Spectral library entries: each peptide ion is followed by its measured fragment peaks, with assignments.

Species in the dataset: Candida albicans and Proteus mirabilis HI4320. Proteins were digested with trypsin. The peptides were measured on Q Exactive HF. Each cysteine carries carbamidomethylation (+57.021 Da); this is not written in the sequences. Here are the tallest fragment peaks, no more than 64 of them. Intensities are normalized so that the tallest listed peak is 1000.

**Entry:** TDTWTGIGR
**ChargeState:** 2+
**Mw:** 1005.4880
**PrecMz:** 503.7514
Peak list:
120.081=1000
129.066=262
129.102=60
130.065=345
130.086=69
132.080=112
134.400=34
136.075=78
143.118=101
145.097=50
147.112=45
158.092=105 y1-NH3
159.077=63
159.091=326 imm(W)
171.076=276
171.112=42
172.107=43
175.118=183 y1
177.305=34
186.091=92
187.070=61
187.086=64
189.086=286 a2
196.546=35
197.609=38
199.070=47 b2-H2O
201.122=38
215.113=135 y2-NH3
217.081=439 b2
225.103=43
232.139=134 y2
240.134=50
244.092=127
249.123=393
249.152=56
256.092=57
258.144=128
260.141=174
261.140=32
276.154=71
277.117=137
288.133=77
300.119=71 b3-H2O
318.128=69 b3
328.197=33 y3-NH3
329.182=58 internal TGIG
345.223=76 y3
385.221=34 y4-NH3
402.244=448 y4
428.251=60
446.260=70
459.265=62
485.283=32 y5-H2O
486.271=59
575.292=38
605.398=32
632.327=148
643.352=42
672.343=51 y6-NH3
689.371=378 y6
731.389=151
790.419=284 y7
905.430=39
Reliability: confident, 99%

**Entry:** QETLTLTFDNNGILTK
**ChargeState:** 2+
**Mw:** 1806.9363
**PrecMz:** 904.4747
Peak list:
120.081=355 imm(F)
129.066=259
129.102=495 y1-H2O
130.087=251 y1-NH3
136.076=241
147.113=479 y1
167.081=218
187.144=593 internal TL-CO
195.077=289
197.128=344 internal TL-H2O
212.104=524
213.086=284
215.139=552 internal TL
221.128=146
225.099=257
229.093=159 internal NN
230.112=475 a2
240.098=414 b2-H2O
241.082=355 b2-NH3
242.150=246
248.161=472 y2
258.108=1000 b2
297.122=143
298.177=477 internal TLT-H2O
302.794=247
316.187=258 internal TLT
323.136=133
324.120=297
324.165=159
341.146=744 b3-H2O
342.127=643 b3-NH3
354.177=130
359.156=456 b3
361.244=581 y3
401.141=148 internal DNNG
409.210=337
410.208=150
426.237=160
427.222=338
437.203=127
454.231=323 b4-H2O
455.216=205 b4-NH3
531.352=367 y5
537.269=370
538.255=679
555.275=182 b5-H2O
556.264=356 b5-NH3
632.235=163
633.305=131
644.272=146
645.392=194 y6
661.299=187
717.325=167
759.430=380 y7
762.332=158
841.427=154
874.458=185 y8
959.458=140
1021.525=269 y9
1122.579=492 y10
1123.569=312
1235.655=219 y11
1275.611=212
1316.547=141
Reliability: confident, 99%

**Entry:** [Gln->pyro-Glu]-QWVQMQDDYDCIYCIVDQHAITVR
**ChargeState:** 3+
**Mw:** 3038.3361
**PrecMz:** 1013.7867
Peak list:
120.081=413
129.102=222
130.065=384
133.043=145 imm(C(cam))
136.076=700 imm(Y)
167.081=304
169.060=123
175.119=712 y1
183.150=109
184.109=145
187.144=182 internal IT-CO
188.254=98
201.123=122 internal TV
215.139=137 internal IT
217.518=118
228.134=1000 internal VQ
232.109=116 internal QM-CO
243.080=251
246.126=288 internal CI-CO
260.106=182 internal QM
270.146=186
274.122=206 internal CI
274.187=168 y2
276.062=122 internal DC
298.118=401 b2
302.816=556
341.222=103
369.193=331 a3
375.235=574 y3
394.123=228 internal DDY
397.187=902 b3
414.212=299 internal WVQ
488.317=355 y4
509.146=152
525.248=263 b4
552.219=116
559.355=551 y5
637.205=137
651.167=135
689.215=115
696.413=404 y6
810.376=125
824.476=762 y7
939.502=640 y8
941.487=137
967.447=146
1038.562=483 y9
1151.653=191 y10
1311.660=421
1474.766=711 y12
1475.728=377
3003.343=137
Reliability: confident, 99%

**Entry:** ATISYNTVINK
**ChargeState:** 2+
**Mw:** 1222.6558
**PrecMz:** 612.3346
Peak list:
120.081=1000
129.102=266 y1-H2O
130.087=87 y1-NH3
136.076=203 imm(Y)
143.082=39
145.098=103 a2
146.097=38
147.113=111 y1
155.082=68 b2-H2O
156.077=59
157.134=43
158.092=147
159.092=39
173.092=100 b2
173.129=77
175.119=248
183.113=45
186.087=91
187.144=113
191.118=41
198.088=55
199.180=36
201.123=91
204.135=43
216.098=58
217.016=38
219.113=75
223.108=48
226.118=57
228.134=44
233.164=90
244.132=43 y2-NH3
245.130=38
261.156=146 y2
268.165=71 b3-H2O
272.135=41
274.119=204
299.171=65
315.167=42 internal NTV
374.239=132 y3
402.246=55
442.267=281
448.183=67
466.194=77 internal SYNT
473.307=46 y4
518.256=38 b5-H2O
531.290=155
547.252=68
646.311=55
647.316=60
688.392=36 y6
717.351=71
718.357=140
775.349=43
788.398=99
789.395=188
812.357=44
833.420=70
851.462=44 y7
859.426=92
860.433=189
930.458=43
931.468=87
938.493=93 y8
Reliability: confident, 99%

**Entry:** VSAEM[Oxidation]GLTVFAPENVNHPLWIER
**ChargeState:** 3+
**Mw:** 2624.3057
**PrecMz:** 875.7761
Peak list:
120.081=375 imm(F)
129.103=112
131.082=88 internal SA-CO
136.076=89
143.119=91 internal GL-CO
159.077=97 internal SA
169.097=279 b2-H2O
171.113=85 internal GL
173.128=215 internal TV-CO
175.119=326 y1
187.109=100 b2
191.119=76
195.077=77
201.088=76 internal AE
201.123=212 internal TV
205.065=151 internal M[Oxidation]G
215.140=72 internal LT
227.103=127 internal PE
227.176=75
240.135=289 b3-H2O
243.110=79
244.167=88
247.144=79 internal VF
254.149=188 internal GLT-H2O
259.076=113 internal EM[Oxidation]-H2O
272.162=96 internal GLT
277.086=160 internal EM[Oxidation]
288.119=102 internal SAE
304.164=95 y2
316.098=177
316.150=392
318.147=188 internal M[Oxidation]GL
341.145=257 internal PEN
348.193=163 internal TVF
353.219=75
387.189=94 b4
401.179=148
412.224=80
417.248=120 y3
429.237=121
435.157=97 internal SAEM[Oxidation]
440.217=126 internal PENV
450.272=139
521.313=112
603.327=235 y4
631.320=74
691.318=136 internal PENVNH
710.432=200
752.381=165 y12^2
752.894=89
813.461=1000 y6
825.465=79
950.522=265 y7
1052.575=118
1064.564=314 y8
1208.680=208
1277.671=103 y10
1321.761=115
1503.771=498 y12
1505.753=152
1574.807=100 y13
1575.792=119
1721.858=77 y14
1722.866=104 y14+i
Reliability: confident, 99%